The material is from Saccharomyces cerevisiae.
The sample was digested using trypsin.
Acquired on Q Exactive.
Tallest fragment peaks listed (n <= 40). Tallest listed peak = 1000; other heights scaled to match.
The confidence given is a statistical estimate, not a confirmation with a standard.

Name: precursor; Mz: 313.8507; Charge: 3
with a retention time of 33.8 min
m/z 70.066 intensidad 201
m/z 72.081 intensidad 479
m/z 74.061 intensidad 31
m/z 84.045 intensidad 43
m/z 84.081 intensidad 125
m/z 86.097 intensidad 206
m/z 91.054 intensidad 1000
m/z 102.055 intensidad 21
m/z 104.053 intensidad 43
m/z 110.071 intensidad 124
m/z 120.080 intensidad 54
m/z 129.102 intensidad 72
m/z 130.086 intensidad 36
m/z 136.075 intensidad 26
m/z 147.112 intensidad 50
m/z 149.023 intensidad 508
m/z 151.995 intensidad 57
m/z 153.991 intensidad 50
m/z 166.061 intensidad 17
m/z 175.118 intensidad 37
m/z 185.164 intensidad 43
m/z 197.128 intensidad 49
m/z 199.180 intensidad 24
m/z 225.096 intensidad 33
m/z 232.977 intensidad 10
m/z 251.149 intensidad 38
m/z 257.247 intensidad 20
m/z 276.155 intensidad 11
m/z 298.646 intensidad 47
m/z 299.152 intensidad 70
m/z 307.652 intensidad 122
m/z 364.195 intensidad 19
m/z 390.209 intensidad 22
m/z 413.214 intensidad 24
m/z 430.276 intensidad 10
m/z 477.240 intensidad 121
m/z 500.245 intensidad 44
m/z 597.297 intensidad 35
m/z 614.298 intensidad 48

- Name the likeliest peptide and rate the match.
  - VLLHSTNR, probability 99%

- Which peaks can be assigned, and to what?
  Imm-V (72.081) | Imm-L/I (86.097) | Imm-H (110.071) | y(5)²⁺ (307.652) | y(4) (477.240) | y(5) (614.298) | y(5)-H2O²⁺ (298.646) | a(2) (185.164) | y(1) (175.118) | Imm-T (74.061) | y(3) (390.209) | y(6)²⁺ (364.195)

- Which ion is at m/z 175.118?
  mz=175.118; ion=y(1); description=the last residue (R), charge 1+